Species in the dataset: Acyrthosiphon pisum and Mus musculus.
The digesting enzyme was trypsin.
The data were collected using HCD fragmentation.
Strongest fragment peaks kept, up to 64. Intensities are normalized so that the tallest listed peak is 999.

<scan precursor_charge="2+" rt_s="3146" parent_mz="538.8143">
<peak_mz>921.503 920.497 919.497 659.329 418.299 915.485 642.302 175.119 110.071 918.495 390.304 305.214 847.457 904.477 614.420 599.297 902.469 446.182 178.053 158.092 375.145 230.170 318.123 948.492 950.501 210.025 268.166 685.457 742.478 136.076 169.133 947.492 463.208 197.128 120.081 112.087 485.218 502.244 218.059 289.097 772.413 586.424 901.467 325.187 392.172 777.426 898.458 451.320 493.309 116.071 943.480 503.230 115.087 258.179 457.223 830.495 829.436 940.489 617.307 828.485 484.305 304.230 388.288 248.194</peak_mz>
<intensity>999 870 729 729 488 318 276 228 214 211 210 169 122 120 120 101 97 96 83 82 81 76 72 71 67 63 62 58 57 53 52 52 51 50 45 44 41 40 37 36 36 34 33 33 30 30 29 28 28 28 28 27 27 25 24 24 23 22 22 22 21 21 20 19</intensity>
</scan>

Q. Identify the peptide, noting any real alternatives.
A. [+304.2071]-IPVAGC[+57.0215]R
Conf.: 99%
Alternative assignments: none

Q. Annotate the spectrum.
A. y6 (659.329); b1 (418.299); y6-NH3 (642.302); y1 (175.119); a1 (390.304); tag ion (305.214); b3 (614.420); y4-NH3 (446.182); y1-NH3 (158.092); y3-NH3 (375.145); y2-NH3 (318.123); int PVA (268.166); b4 (685.457); b5 (742.478); y4 (463.208); imm R-NH3 (112.087); int PVAGC[+57.0215] (485.218); int AGC[+57.0215] (289.097); a3 (586.424); int PVAG (325.187); y3 (392.172)

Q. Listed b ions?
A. b1, b3, b4 and b5.

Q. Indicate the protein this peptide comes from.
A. Translation initiation factor IF-2, mitochondrial (Mtif2, Q91YJ5, Mus musculus), residues 641 to 647; it is shared, with other genes numbering 1.

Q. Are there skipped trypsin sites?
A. Count: 0.

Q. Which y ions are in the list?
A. y1, y3, y4 and y6.